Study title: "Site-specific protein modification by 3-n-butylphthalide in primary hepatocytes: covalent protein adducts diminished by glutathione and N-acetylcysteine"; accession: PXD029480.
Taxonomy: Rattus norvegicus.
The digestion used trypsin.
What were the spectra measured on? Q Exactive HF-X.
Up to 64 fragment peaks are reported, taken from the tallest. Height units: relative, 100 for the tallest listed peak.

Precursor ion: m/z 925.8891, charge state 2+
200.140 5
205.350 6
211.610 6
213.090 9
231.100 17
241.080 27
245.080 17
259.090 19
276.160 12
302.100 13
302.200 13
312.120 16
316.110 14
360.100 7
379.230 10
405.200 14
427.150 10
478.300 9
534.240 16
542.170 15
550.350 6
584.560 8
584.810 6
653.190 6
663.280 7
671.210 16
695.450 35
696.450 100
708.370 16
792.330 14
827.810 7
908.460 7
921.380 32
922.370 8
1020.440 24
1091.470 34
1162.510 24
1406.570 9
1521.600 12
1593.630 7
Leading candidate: EEEKNKGDEEEEEEK
Estimated probability: 0.85
Modified residues: none
Calculated monoisotopic mass: 1849.7701 Da
Share of listed intensity explained: 27%
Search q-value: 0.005
Neutral mass: 1849.764 Da
Marked peaks:
231.100 a2
241.080 b2-H2O
259.090 b2
276.160 y2
302.100 internal-GDE
405.200 y3
534.240 y4
663.280 y5
792.330 y6
921.380 y7